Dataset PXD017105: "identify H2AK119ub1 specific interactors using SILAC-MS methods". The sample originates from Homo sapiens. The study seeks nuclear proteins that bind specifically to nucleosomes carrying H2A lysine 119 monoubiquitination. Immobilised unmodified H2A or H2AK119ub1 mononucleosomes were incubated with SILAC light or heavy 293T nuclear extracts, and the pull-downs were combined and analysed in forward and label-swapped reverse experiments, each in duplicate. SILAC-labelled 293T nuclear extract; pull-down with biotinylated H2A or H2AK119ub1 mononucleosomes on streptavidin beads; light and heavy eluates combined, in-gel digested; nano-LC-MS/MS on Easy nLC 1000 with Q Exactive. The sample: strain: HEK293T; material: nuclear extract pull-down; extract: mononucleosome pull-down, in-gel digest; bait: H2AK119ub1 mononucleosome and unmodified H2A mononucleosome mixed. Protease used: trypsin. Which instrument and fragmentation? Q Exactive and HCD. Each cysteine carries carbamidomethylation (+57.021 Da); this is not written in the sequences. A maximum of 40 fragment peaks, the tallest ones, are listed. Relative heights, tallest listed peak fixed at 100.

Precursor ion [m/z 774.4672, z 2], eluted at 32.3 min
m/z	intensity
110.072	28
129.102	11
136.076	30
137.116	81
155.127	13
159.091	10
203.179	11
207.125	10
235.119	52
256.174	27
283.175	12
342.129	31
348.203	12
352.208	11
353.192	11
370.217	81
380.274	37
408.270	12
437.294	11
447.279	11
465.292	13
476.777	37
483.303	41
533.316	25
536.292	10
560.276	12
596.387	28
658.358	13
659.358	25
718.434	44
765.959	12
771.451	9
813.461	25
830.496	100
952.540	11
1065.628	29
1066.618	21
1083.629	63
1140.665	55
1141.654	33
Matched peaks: 830.496 [y7], 137.116 [y1-H2O], 370.217 [y3], 1083.629 [y10], 1140.665 [y11], 235.119 [PH internal], 718.434 [b8], 483.303 [y4], 476.777 [b10++], 380.274 [a4], 1065.628 [b11], 110.072 [immonium H], 596.387 [y5], 256.174 [y2], 533.316 [b11++], 813.461 [y7-NH3], 1066.618 [y10-NH3], 465.292 [b5], 155.127 [y1], 765.959 [p-NH3++], 348.203 [PHI internal], 408.270 [b4], 352.208 [y3-H2O], 952.540 [b10], 437.294 [a5], 447.279 [b5-H2O], 353.192 [y3-NH3], 207.125 [b2-NH3]
Putative peptide: K(+8)SALGPGVPHIINTK(+8) [high, 99%]
Modifications: a heavy SILAC label on K1 and a heavy SILAC label on K15 | Mass error: +2.1 ppm | Share of listed intensity explained: 81% | Bond coverage: 8 of 14 | Taxon: Homo sapiens | Measured neutral mass: 1546.920 Da